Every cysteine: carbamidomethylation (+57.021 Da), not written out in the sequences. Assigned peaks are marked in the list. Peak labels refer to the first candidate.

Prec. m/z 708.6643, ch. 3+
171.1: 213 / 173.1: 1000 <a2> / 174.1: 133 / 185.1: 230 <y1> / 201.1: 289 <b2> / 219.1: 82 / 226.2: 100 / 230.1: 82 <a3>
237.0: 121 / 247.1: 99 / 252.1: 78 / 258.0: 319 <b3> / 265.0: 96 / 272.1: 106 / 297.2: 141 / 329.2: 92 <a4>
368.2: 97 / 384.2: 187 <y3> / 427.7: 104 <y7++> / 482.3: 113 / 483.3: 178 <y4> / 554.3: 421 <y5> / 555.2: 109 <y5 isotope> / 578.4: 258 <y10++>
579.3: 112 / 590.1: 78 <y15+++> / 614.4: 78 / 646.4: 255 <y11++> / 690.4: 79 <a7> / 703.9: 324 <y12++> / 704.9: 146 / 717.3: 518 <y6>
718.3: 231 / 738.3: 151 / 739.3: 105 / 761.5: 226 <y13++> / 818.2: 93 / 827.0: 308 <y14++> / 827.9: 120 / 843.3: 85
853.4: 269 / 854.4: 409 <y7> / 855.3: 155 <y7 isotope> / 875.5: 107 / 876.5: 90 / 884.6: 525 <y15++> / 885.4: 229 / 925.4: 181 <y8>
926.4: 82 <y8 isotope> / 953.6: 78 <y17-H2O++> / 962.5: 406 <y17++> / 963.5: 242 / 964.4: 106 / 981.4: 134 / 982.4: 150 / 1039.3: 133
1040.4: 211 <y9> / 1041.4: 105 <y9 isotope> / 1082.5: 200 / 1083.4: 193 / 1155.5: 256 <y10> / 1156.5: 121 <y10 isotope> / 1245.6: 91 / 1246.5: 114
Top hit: SLGVDMDDK[+8.0142]DDAHYAVQAR[+10.0083]
Posterior probability: 99%
Molecular formula: C75[13C]12H136N20[15N]6O33S
Calculated monoisotopic mass: 2122.9708 Da
Bond coverage: 16 of 18
From protein: GTP-binding protein 4 (GTPBP4, Q9BZE4)
Residues: 526-544
Organism: Homo sapiens
Neutral mass: 2122.971 Da

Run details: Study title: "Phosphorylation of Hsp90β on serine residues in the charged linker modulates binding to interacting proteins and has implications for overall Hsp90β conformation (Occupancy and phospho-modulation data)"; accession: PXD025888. The biological source of the sample is Homo sapiens. Mass spectrometer: Orbitrap Fusion. Fragment masses are of low resolution, good to about 0.5 m/z.